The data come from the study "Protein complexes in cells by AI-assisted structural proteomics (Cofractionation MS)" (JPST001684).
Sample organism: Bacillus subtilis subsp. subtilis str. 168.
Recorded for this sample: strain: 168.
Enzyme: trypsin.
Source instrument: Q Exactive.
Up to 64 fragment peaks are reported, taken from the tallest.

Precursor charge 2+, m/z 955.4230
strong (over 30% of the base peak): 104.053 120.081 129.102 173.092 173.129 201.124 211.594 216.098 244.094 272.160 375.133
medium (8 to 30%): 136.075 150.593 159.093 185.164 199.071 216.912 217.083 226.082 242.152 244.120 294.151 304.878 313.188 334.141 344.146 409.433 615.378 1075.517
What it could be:
  NEMMDTITQYIFEM[+15.9949]K 0.90
Chemical formula: C82H128N18O28S3
Monoisotopic mass: 1908.8308 Da
Precursor mass error: +0.4 ppm
Bonds covered: 4 of 14
Source protein: 3'-5' exoribonuclease YhaM (yhaM, O07521)
Residues: 110-124
Neutral mass: 1908.831 Da
Stretches of unproven order: N1-E2, M4-I7, T8-E13, M14-K15
Marked peaks:
  104.053 M immonium
  120.081 F immonium
  129.102 y_1-18
  136.075 Y immonium
  199.071 int(DT-18)
  216.098 a_2
  217.083 int(DT)
  226.082 b_2-18
  244.094 b_2
  294.151 y_2
  375.133 b_3
  1075.517 y_8